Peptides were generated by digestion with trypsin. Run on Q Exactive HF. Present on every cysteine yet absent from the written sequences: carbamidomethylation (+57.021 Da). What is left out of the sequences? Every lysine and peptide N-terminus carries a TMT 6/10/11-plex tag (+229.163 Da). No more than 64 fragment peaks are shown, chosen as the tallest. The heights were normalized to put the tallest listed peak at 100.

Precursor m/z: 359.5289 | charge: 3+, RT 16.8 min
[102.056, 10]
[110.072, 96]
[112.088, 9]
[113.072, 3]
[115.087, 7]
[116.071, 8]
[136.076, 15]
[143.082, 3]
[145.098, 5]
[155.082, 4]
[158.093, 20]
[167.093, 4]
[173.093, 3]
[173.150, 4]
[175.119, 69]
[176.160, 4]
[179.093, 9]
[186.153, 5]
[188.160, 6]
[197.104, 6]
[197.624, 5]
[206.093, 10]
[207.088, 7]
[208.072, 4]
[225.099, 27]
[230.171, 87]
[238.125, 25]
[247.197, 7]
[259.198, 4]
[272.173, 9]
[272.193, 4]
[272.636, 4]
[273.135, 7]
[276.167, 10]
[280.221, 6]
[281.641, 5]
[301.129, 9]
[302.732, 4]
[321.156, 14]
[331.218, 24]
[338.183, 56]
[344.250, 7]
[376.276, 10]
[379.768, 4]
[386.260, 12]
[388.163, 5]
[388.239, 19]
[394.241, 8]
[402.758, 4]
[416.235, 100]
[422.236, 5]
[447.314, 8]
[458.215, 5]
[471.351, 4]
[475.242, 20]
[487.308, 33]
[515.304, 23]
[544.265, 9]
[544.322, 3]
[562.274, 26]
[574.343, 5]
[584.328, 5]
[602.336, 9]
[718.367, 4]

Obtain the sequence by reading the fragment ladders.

The precursor appears at m/z 359.5289 with charge 3+; its neutral mass is 1075.565 Da.

Start at 19.018 (water plus a proton) and follow the y series from the C-terminus:
y1 175.119: +156.101 = R
y2 338.183: +163.064 = Y
y3 475.242: +137.059 = H
y4 562.274: +87.032 = S
y ion 718.367: +156.093 = maybe R, or G + V; order not shown
Taking the last y ion from MH+ leaves 358.21 = E with the terminal +229.16

Stepping through the b ions from the N-terminus, beginning from a proton (1.007):
b ion 416.235: +415.228 = maybe W, or A + D, or E + G, after taking off the terminal +229.16; order not shown
b ion 515.304: +99.069 = V
b ion 602.336: +87.032 = S
Delta mass, final b ion to full peptide (MH+ minus water): 456.23 = a gap (residues unknown)

Given the precursor mass, the b ion at 416.235 and the y ion at 718.367 break bonds that are 57.02 apart: G

Peptide matched to the spectrum: EGVSHYR, computed mass 1075.561 Da.

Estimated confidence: high
Annotation: 175.119 [y1], 338.183 [y2], 475.242 [y3], 238.125 [y3 2+], 562.274 [y4], 281.641 [y4 2+], 718.367 [y6], 416.235 [b2], 515.304 [b3], 602.336 [b4], 158.093 [y1-NH3], 321.156 [y2-NH3], 458.215 [y3-NH3], 544.265 [y4-H2O], 272.636 [y4-H2O 2+], 584.328 [b4-H2O], 331.218 [a1], 388.239 [a2], 487.308 [a3], 574.343 [a4], 197.104 [int SH-CO], 207.088 [int SH-H2O], 225.099 [int SH], 273.135 [int HY-CO], 301.129 [int HY], 388.163 [int SHY], 102.056 [imm E], 110.072 [imm H], 112.088 [imm R-NH3], 136.076 [imm Y], 230.171 [cleaved tag]